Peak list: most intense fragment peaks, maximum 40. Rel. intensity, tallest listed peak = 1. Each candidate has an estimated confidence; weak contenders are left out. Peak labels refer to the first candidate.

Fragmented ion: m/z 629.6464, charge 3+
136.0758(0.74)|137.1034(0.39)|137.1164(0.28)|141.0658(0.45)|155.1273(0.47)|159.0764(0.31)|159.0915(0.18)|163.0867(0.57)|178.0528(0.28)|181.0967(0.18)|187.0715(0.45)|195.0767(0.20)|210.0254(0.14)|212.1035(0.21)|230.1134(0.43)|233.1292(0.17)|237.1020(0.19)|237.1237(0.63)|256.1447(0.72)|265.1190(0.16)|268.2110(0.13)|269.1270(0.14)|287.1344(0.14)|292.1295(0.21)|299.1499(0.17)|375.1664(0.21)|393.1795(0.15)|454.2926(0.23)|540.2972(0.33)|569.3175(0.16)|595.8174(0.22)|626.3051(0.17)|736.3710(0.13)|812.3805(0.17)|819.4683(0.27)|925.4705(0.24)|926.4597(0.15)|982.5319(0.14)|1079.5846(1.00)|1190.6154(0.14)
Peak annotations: 155.1273 [y1 +K[+8.0142]], 268.2110 [y2 +I], 454.2926 [y3 +W], 569.3175 [y4 +D], 819.4683 [y6 +NK[+8.0142]], 982.5319 [y7 +Y], 1079.5846 [y8 +P], 540.2972 [y8 2+], 187.0715 [b2 +AD], 137.1164 [y1-H2O], 1190.6154 [y9-NH3], 595.8174 [y9-NH3 2+], 159.0764 [a2], 212.1035 [internal TQ-H2O], 230.1134 [internal TQ], 237.1237 [internal TY-CO], 265.1190 [internal TY], 292.1295 [internal YQ], 375.1664 [internal PYN], 393.1795 [internal QTY], 626.3051 [internal PYNK[+8.0142]D], 812.3805 [internal PYNK[+8.0142]DW], 136.0758 [imm(Y)], 159.0915 [imm(W)]
Sequences that fit: {"ADTQTYQPYNK[+8.0142]DWIK[+8.0142]": 0.99}
Elemental formula: C73[13C]12H123N17[15N]4O27
Error: -0.4 ppm
Bond coverage: 8 of 14
Neutral mass: 1885.917 Da
Residues whose order the peaks leave open: A1-D2, T3-Q7, N10-K11

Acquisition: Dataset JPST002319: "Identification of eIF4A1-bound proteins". Source organism: Homo sapiens. Digested with trypsin. Instrument of acquisition: Q Exactive.